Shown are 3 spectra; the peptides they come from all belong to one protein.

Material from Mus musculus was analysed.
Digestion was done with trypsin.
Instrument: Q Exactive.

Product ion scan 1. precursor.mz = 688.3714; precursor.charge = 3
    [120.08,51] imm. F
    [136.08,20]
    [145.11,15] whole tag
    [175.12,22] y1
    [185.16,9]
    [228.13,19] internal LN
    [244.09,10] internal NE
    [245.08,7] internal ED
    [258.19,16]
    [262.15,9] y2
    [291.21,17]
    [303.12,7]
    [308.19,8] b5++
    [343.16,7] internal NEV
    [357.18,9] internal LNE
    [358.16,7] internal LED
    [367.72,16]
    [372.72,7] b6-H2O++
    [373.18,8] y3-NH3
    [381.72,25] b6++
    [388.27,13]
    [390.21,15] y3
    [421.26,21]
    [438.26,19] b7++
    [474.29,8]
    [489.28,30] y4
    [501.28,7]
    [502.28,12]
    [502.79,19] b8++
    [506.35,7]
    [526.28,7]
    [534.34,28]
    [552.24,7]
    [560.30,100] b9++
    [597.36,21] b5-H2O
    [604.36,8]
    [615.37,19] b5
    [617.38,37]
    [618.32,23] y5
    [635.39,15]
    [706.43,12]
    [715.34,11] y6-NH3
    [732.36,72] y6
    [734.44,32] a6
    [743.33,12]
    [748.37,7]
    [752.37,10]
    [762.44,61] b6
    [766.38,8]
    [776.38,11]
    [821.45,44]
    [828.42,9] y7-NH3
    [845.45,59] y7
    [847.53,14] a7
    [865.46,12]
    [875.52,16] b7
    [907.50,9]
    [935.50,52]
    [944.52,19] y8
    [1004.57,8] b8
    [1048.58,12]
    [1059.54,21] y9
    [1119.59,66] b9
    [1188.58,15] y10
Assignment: (itraq4)-RGGVTFLEDVLNEVQSR
Chance of being right: 0.99

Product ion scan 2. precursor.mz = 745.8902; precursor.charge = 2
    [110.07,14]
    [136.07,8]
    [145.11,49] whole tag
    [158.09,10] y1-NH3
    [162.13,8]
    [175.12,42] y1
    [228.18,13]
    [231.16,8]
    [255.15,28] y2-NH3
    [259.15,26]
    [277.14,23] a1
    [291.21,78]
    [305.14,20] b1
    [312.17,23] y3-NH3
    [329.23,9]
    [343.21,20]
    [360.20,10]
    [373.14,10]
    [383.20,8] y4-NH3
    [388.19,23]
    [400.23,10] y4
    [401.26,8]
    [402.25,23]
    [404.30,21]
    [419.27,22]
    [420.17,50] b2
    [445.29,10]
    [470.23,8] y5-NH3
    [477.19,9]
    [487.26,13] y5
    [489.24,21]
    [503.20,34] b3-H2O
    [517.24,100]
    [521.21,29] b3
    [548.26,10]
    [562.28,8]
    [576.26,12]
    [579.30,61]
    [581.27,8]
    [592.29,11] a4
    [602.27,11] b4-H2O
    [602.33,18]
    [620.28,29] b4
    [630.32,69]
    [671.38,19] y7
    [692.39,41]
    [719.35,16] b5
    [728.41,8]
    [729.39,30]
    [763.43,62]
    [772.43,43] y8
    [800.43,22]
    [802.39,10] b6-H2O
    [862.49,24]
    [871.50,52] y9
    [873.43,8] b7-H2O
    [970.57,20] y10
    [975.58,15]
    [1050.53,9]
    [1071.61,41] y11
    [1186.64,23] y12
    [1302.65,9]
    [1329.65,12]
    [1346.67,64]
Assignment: (itraq4)-C(cam)DTVVTAISAGPR
Chance of being right: 0.99

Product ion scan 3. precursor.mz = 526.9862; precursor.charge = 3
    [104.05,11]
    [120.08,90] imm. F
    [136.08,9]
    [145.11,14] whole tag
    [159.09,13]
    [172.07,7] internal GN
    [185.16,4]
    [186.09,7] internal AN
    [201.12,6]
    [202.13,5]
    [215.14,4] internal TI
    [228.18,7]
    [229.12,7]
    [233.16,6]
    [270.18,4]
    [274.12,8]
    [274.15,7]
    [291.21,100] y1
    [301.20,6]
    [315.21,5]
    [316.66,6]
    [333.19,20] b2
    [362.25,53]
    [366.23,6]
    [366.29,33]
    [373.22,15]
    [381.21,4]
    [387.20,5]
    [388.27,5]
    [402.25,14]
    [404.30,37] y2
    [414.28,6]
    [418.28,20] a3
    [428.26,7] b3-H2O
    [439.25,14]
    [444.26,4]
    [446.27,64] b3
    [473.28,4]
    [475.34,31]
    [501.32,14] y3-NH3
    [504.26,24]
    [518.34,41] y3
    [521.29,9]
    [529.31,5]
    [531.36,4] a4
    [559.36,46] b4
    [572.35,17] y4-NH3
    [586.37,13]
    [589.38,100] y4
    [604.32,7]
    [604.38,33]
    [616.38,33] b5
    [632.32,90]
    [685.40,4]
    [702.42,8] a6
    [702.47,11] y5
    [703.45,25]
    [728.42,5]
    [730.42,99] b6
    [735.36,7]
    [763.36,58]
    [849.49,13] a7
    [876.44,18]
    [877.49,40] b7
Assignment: (itraq4)-STIIGNFIANLK(itraq4)
Chance of being right: 0.99

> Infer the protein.
Probable arginine--tRNA ligase, mitochondrial (Rars2, Q3U186).

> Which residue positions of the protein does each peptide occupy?
CDTVVTAISAGPR (74-86), STIIGNFIANLK (147-158), RGGVTFLEDVLNEVQSR (387-403).

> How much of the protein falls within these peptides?
Out of 578 residues, 42; that is 7%.